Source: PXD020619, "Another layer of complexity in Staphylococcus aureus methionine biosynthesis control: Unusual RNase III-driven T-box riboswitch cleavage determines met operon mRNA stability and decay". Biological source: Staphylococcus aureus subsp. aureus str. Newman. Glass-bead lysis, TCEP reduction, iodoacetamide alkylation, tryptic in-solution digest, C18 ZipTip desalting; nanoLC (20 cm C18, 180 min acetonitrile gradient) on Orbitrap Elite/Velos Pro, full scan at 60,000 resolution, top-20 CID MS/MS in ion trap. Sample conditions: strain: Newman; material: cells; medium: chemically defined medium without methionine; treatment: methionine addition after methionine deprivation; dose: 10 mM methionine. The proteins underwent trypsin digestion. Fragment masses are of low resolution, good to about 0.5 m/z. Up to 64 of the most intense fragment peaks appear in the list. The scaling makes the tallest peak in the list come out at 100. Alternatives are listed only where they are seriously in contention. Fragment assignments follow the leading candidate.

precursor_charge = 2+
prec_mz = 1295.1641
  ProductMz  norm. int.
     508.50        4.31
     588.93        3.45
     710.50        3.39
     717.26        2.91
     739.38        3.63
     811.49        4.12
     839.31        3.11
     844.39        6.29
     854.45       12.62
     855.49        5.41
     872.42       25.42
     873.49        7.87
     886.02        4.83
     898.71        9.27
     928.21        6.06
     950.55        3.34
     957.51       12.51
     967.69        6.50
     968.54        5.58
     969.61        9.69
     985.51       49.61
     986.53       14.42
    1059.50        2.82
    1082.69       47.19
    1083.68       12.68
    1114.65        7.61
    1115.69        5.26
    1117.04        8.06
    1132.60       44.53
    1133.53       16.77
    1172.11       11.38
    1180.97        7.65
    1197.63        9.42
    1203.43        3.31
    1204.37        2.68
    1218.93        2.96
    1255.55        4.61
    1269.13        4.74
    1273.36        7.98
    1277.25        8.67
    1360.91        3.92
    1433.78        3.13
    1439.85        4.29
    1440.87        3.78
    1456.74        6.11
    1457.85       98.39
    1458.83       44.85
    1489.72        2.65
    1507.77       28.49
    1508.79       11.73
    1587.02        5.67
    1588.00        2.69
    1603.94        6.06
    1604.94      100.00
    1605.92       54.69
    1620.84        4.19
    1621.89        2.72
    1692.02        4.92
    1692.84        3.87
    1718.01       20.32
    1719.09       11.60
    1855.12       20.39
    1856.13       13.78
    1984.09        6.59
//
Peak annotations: y14 1604.94, y13 1457.85, y14 13C 1605.92, b8 985.51, y10 1082.69, y13 13C 1458.83, b9 1132.60, b12 1507.77, b7 872.42, y16 1855.12, y15 1718.01, b9 13C 1133.53, b8 13C 986.53, y16 13C 1856.13, y10 13C 1083.68, b7-H2O 854.45, a8 957.51, b12 13C 1508.79, y15 13C 1719.09, y9 969.61, y11 1197.63, y8 898.71, y19^2 1117.04, b7 13C 873.49, b9-H2O 1114.65, y17 1984.09, a7 844.39, y16^2 928.21, b13-NH3 1603.94, y14-H2O 1587.02, b14 1692.02, y4 508.50, y13-H2O 1439.85, b13 1620.84, y7 811.49, y12 1360.91, b14 13C 1692.84, y6 710.50, b6-H2O 717.26, b13 13C 1621.89, y14-H2O 13C 1588.00, b12-H2O 1489.72
Match: TQQTFEHIFPYDIASTTTPLLR[+10.0083] (very strong, 99%)
Elemental formula: C112[13C]6H179N25[15N]4O36
Calculated mass: 2588.3150 Da
Error: -0.5 ppm
Matched intensity: 87%
From protein: phosphoglycerate mutase (2,3-diphosphoglycerate-dependent) (NWMN_0367, A0A0H3K6X8)
Protein positions: 63-84
Organism: Staphylococcus aureus
Observed mass: 2588.314 Da
Residues the ladder does not order: T1-Q3, T4-F5, P19-R22